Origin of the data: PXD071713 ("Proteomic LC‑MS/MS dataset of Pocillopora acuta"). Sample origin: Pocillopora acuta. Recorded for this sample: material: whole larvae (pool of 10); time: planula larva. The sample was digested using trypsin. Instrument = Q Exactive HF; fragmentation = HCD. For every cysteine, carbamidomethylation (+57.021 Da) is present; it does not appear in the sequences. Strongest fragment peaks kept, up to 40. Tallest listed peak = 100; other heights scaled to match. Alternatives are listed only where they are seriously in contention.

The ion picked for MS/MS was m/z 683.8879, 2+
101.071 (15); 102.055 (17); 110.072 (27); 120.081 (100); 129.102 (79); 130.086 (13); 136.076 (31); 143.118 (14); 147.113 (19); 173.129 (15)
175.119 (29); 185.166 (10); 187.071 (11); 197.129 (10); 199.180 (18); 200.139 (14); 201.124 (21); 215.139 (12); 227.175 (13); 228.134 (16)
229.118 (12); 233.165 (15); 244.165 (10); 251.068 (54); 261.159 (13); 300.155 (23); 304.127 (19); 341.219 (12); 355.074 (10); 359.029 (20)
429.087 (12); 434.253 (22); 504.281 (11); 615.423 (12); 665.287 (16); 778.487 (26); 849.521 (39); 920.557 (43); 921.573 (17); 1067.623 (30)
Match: ADIFAAYITLLR
How sure: 0.99
Modified residues: none
Formula: C65H103N15O17
Explained intensity: 38%
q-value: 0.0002
From protein: TATA-binding protein interacting (TIP20) domain-containing protein (PMEA_00019662, A0AAU9XBA7)
Order not fixed by the main ion series: A1-D2, I8-L11
Matched peaks: 120.081 (immonium F), 136.076 (immonium Y), 175.119 (y1), 187.071 (b2), 300.155 (b3), 615.423 (y5), 778.487 (y6), 849.521 (y7), 920.557 (y8), 1067.623 (y9)